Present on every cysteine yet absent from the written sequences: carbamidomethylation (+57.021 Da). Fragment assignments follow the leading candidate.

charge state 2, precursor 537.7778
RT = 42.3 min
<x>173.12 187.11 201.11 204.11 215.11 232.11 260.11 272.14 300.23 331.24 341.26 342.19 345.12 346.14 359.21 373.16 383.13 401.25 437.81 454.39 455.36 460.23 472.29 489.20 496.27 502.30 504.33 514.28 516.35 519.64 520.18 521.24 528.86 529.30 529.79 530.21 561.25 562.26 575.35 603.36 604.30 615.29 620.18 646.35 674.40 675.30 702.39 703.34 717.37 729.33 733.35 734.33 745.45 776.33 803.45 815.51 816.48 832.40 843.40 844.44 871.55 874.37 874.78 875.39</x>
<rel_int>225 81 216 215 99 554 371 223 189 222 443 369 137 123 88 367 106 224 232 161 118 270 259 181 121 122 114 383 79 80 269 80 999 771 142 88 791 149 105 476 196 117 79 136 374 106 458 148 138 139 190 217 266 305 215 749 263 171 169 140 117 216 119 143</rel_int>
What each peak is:
232.11	y2
346.14	y3
460.23	y4
561.25	y5
674.40	y6
803.45	y7
874.37	y8
437.81	y8^2
201.11	b2
272.14	b3
401.25	b4
514.28	b5
615.29	b6
729.33	b7
843.40	b8
215.11	y2-NH3
383.13	b4-H2O
496.27	b5-H2O
173.12	a2
373.16	a4
528.86	prec-H2O^2
562.26	y5+i
675.30	y6+i
Proposed peptide: SLAELTNNGR (0.99)
PTMs: none
Monoisotopic mass: 1073.5465 Da
Error: -5.1 ppm
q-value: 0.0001

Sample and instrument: Taxon: Prymnesium parvum. Proteins were cut into peptides with trypsin. Note that the data were acquired on Orbitrap Fusion with CID fragmentation. Fragment tolerance: 0.5 m/z.